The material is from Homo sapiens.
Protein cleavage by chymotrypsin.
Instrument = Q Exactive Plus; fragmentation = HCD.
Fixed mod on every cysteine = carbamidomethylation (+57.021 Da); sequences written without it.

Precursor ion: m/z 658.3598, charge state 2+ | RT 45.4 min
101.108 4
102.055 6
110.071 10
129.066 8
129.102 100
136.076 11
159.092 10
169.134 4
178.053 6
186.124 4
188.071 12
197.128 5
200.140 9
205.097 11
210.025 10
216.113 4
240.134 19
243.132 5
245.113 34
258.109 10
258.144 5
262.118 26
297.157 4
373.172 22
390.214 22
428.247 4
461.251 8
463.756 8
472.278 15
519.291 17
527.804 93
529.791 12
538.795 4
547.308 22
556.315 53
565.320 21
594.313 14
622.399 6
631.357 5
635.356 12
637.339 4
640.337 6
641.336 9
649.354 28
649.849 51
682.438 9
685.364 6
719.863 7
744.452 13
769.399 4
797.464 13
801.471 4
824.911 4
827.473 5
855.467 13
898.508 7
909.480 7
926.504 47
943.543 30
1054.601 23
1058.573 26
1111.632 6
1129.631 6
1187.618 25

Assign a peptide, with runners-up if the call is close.
* KEDGVRGLAKGW | very high, 99%

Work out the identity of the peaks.
- a1, 101.108
- imm(E), 102.055
- imm(W), 159.092
- int KG, 186.124
- int AK, 200.140
- y1, 205.097
- b2-H2O, 240.134
- b2, 258.144
- y2, 262.118
- b3, 373.172
- y3, 390.214
- y4, 461.251
- b9++, 463.756
- y9++, 472.278
- b10-NH3++, 519.291
- b10++, 527.804
- y10++, 529.791
- b11-H2O++, 547.308
- b11++, 556.315
- y11++, 594.313
- y6, 631.357
- parent-H2O++, 649.354
- parent-NH3++, 649.849
- b6, 685.364
- a8, 827.473
- b8, 855.467
- a9, 898.508
- b9-NH3, 909.480
- b9, 926.504
- y9, 943.543
- b10, 1054.601
- y10, 1058.573
- b11, 1111.632
- y11, 1187.618